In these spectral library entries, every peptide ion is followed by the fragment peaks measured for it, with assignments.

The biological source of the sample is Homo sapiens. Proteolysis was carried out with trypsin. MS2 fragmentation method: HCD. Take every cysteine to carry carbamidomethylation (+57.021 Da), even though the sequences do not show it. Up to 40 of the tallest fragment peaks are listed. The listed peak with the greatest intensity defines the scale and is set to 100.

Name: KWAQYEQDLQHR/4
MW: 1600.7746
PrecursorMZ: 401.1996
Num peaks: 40
129.0656 20
129.1020 17
131.0696 10
136.0753 100 Y immonium
155.1173 11
175.0958 29
175.1185 29 y1
195.1239 21
199.1801 37
219.1222 18
227.1741 11
240.0972 13
247.1071 19
250.9881 11
265.1174 12 internal YE-CO
277.1630 12 y4++
293.1121 11 internal YE
312.1779 40 y2
316.6619 12
334.6756 13 y5++
355.1231 17
386.2188 20 b3
389.7001 36 y6-H2O++
390.1939 62 y6-NH3++
398.7062 12 y6++
403.2439 31
440.2348 42 y3
445.7085 21
454.2210 69 y7-H2O++
463.2294 11 y7++
497.2476 17 b4-NH3
514.2744 12 b4
526.7462 10
544.7574 13 y8++
553.3199 25 y4
574.3179 51
668.3442 35 y5
669.3366 11
687.4085 21
796.4038 12 y6
Probability: 99%

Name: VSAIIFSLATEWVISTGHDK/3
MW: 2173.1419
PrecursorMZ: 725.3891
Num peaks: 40
120.0811 17 F immonium
157.1339 27 internal AI-CO
159.0919 21 W immonium
159.1129 22 a2
169.0975 54 b2-H2O
185.1285 18 internal AI
187.1089 20 b2
195.1132 14
201.1239 14 internal SL
227.1758 14 internal II
233.1650 11 internal IF-CO
240.1347 100 b3-H2O
258.1446 48 b3
261.1599 17 internal IF
262.1402 11 y2
272.1609 44 internal SAI
330.1817 34 internal IFS-H2O
343.2346 53 a4
348.1917 19 internal IFS
367.2344 11
371.2288 32 b4
385.2423 20 internal SAII
399.1982 14 y3
419.2295 14 internal FSLA
456.2191 29 y4
532.3124 13
557.2684 28 y5
644.2998 95 y6
757.3849 88 y7
772.3900 15 y14++
836.9235 11 y15-H2O++
845.9239 25 y15++
856.4562 53 y8
902.4741 21 y16++
1042.5352 68 y9
1171.5730 37 y10
1272.6222 61 y11
1343.6605 43 y12
1543.7806 11 y14
1544.7780 13 y14 13C
Probability: 99%

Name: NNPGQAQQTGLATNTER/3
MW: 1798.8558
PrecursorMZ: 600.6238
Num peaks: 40
175.1184 6 y1
184.0709 22
195.0392 6
200.1023 5 internal QA
212.0653 27 b2-NH3
229.0927 30 b2
273.0266 5
283.1385 21 internal PGQ
284.0080 5
315.0385 20
343.1949 6 internal TGLA
354.1749 5 internal PGQA
356.1656 5
461.2089 5
471.9876 6
480.8067 5
489.7219 15
496.9902 6
511.2237 13 b5
519.2513 24 y4
565.2357 8 b6-NH3
582.2617 16 b6
610.2916 7 internal PGQAQQ
620.2999 65 y5
691.3346 100 y6
711.3339 15
769.3687 6
777.3795 28 y15-H2O++
777.8839 30 y15-NH3++
786.3868 20 y15++
804.4153 23 y7
861.4390 56 y8
863.4249 5
962.4904 34 y9
979.4229 14 b10-NH3
996.4453 7 b10
1072.5284 5 y10-H2O
1090.5461 8 y10
1421.4443 5
1778.7295 5
Probability: 99%

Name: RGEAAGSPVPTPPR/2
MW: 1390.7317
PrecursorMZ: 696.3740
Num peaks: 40
157.1089 10 y1-H2O
174.1537 4
175.1197 9 y1
197.1039 3 b2-NH3
212.1403 11
214.1305 3 b2
255.1457 10 y2-NH3
309.1927 13
315.1776 5 a3
326.1469 6 b3-NH3
343.1735 14 b3
352.1987 54 y3-NH3
369.2253 19 y3
550.2985 3 y5-NH3
567.3289 12 y5
611.2897 4 b7-H2O
629.3015 7 b7
665.8463 11
674.3620 43
679.3546 4
681.3705 7
687.3711 14 p-H2O++
687.8635 100 p-NH3++
763.4501 8 y7
780.4047 4
797.4277 17 a9
808.4011 6 b9-NH3
825.4233 28 b9
907.5024 7 y9
978.5151 9
979.5073 16
995.5305 14 a11
1005.5242 13
1007.4946 4
1023.5220 24 b11
1049.5743 16 y11
1217.6367 3 b13
1218.6283 4
1235.6390 16 y13
1332.6929 3
Probability: 99%